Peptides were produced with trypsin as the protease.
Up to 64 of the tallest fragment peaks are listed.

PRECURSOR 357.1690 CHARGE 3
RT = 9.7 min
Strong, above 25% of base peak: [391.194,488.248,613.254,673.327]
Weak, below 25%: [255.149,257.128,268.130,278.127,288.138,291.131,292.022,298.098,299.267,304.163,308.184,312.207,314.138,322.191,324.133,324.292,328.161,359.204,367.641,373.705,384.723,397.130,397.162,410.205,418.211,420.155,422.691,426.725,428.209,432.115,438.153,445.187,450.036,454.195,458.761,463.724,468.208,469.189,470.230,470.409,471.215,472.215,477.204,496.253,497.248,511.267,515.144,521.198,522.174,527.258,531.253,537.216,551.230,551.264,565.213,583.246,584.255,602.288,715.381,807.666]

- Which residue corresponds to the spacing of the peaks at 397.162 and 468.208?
  Here the gap is 71.046, a match for alanine (A) with its residue mass of 71.037.

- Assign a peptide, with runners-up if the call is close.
  VC(cam)HANPSER
Confidence: secure

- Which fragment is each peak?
  488.248,y4
673.327,y6
391.194,y3
470.230,y4-H2O
471.215,y4-NH3
468.208,b4
602.288,y5
397.162,b3
304.163,y2
565.213,b5-NH3
477.204,y8-NH3^2
328.161,y6-H2O^2

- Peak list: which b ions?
  b3 and b4.

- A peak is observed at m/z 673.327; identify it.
  The peak at m/z 673.327 is assigned to y6, which represents the last 6 residues (ANPSER), charge 1+.

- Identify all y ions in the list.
  y2, y3, y4, y5 and y6.

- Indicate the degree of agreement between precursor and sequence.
  The m/z calculates to 357.1663, so the error is +7.6 ppm.